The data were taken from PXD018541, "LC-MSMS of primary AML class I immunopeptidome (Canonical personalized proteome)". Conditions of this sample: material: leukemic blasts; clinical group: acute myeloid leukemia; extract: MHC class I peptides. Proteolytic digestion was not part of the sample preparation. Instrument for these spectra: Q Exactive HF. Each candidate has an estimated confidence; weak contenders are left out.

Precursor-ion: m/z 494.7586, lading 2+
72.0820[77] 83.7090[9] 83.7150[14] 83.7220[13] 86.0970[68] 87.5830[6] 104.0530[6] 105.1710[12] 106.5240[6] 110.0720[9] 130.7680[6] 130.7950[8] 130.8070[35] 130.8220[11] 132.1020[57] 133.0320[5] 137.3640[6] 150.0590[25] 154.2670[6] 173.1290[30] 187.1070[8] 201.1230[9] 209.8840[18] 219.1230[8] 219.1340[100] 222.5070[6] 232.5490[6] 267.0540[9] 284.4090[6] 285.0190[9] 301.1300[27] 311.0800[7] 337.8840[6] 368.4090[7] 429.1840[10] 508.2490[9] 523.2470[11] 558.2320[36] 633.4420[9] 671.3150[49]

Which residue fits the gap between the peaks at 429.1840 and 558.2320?
gap=129.0480; residue=glutamate (E); residue mass=129.0426

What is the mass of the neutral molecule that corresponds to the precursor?
987.503 Da. Working: subtract the proton mass 1.00728 from the m/z, then multiply by 2.

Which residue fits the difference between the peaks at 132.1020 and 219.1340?
Measured gap 87.0320 versus residue mass 87.0320: a match to serine (S).

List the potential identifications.
YHGAEIVSL, probability 99%

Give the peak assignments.
- y1, 132.1020
- y2, 219.1340
- b2, 301.1300
- b4, 429.1840
- b5, 558.2320
- b6, 671.3150
- y2-H2O, 201.1230
- internal VS, 187.1070
- imm. V, 72.0820
- imm. L/I, 86.0970
- imm. H, 110.0720

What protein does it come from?
Uncharacterized protein C3orf38 (C3orf38, Q5JPI3), residues 192 to 200.

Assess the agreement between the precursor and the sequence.
Taking 494.7585 as the calculated m/z, the error equals +0.1 ppm.